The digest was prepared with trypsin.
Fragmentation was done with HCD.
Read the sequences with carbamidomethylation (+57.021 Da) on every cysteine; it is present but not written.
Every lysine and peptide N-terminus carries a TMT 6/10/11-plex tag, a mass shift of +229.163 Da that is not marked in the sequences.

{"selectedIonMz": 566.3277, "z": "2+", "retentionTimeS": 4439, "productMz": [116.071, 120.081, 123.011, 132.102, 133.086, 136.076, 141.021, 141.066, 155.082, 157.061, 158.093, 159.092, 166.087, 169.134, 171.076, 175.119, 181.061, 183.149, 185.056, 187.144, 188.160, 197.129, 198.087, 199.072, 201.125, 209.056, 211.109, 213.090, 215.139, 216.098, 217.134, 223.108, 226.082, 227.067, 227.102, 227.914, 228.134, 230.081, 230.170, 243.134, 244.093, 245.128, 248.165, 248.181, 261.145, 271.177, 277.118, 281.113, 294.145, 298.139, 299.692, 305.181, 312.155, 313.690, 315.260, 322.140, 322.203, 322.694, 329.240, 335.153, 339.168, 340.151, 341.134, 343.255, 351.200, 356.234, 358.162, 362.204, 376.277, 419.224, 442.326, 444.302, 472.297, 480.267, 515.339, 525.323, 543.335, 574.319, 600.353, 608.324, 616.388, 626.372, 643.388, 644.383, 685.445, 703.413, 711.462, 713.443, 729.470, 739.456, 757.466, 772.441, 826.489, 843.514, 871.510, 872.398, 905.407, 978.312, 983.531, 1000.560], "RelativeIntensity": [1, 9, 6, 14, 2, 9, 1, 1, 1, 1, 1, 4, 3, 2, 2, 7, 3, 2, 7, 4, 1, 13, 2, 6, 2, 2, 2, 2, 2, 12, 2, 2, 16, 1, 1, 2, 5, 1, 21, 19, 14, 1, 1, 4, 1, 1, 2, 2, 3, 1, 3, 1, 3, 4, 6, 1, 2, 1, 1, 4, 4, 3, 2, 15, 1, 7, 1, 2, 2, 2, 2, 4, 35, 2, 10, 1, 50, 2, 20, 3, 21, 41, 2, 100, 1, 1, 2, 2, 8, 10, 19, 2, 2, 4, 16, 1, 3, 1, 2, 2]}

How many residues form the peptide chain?
Residue count: 8.

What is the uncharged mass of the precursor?
1130.641 Da, calculated as (m/z − 1.00728) × 2.

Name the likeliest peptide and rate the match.
LEATINEL (99%)

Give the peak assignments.
y1 (132.102), internal TI-CO (187.144), internal TI-H2O (197.129), internal TI (215.139), internal NE-CO (216.098), internal NE-H2O (226.082), internal IN (228.134), intact tag (230.170), y2-H2O (243.134), internal NE (244.093), y2 (261.145), a1 (315.260), b1 (343.255), y3-NH3 (358.162), a2 (444.302), b2 (472.297), a3 (515.339), b3-H2O (525.323), b3 (543.335), a4 (616.388), b4-H2O (626.372), b4 (644.383), a5 (729.470), b5-H2O (739.456), b5 (757.466), a6 (843.514), b6 (871.510), b7-NH3 (983.531), b7 (1000.560)

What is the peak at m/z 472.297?
mz=472.297; ion=b2; description=the first 2 residues (LE), charge 1+

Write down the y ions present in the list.
y1 and y2.

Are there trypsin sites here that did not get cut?
Missed sites: 0.